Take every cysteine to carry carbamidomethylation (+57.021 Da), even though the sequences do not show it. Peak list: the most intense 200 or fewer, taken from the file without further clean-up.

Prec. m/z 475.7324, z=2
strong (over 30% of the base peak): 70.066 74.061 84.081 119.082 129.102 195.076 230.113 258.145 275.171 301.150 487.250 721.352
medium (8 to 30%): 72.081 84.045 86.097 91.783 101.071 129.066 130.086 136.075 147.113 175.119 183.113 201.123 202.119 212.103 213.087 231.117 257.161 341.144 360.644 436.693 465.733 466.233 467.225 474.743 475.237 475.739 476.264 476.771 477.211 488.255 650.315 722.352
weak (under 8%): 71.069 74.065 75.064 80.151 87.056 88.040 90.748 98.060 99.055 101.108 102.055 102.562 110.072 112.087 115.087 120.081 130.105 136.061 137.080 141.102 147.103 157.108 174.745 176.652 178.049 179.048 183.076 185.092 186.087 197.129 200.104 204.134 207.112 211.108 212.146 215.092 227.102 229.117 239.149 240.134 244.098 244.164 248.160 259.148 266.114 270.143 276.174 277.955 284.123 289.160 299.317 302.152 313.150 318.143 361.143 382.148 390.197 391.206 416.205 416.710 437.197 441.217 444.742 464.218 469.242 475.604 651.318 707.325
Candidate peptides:
  TQAYPDQK	0.99
Elemental formula: C41H63N11O15
Calculated mass: 949.4505 Da
Precursor error: -0.3 ppm
Matched intensity: 59%
Cleavages seen: 6 of 7
Organism: Mus musculus
Marked peaks: 70.066 imm(P) | 71.069 imm(P) iso1 | 74.061 a1 | 75.064 a1 iso1 | 84.045 imm(Q-NH3) | 84.081 imm(K-NH3) | 88.040 imm(D) | 101.071 imm(Q) | 101.108 imm(K) | 129.102 y1-H2O | 130.086 y1-NH3 | 130.105 y1-H2O iso1 | 136.075 imm(Y) | 137.080 imm(Y) iso1 | 147.113 y1 | 200.104 int. QA | 202.119 a2 | 212.103 b2-H2O | 213.087 b2-NH3 | 230.113 b2 | 231.117 b2 iso1 | 257.161 y2-H2O | 258.145 y2-NH3 | 259.148 y2-NH3 iso1 | 275.171 y2 | 276.174 y2 iso1 | 284.123 b3-NH3 | 301.150 b3 | 302.152 b3 iso1 | 341.144 int. PDQ | 390.197 y3 | 416.205 y7-H2O++ | 416.710 y7-H2O++ iso1 | 464.218 b4 | 469.242 y4-H2O | 487.250 y4 | 488.255 y4 iso1 | 650.315 y5 | 651.318 y5 iso1 | 721.352 y6 | 722.352 y6 iso1

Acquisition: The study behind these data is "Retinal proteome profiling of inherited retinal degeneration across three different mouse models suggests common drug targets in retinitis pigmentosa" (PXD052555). Organism: Mus musculus. Experimental condition: material: retina; genotype: wild type; health: healthy; time: postnatal day 38; setting: dark rearing to postnatal day 28, then cyclic light rearing for 9 days; sex: female. The enzyme used for digestion was trypsin. Fragmentation: HCD; instrument: Q Exactive.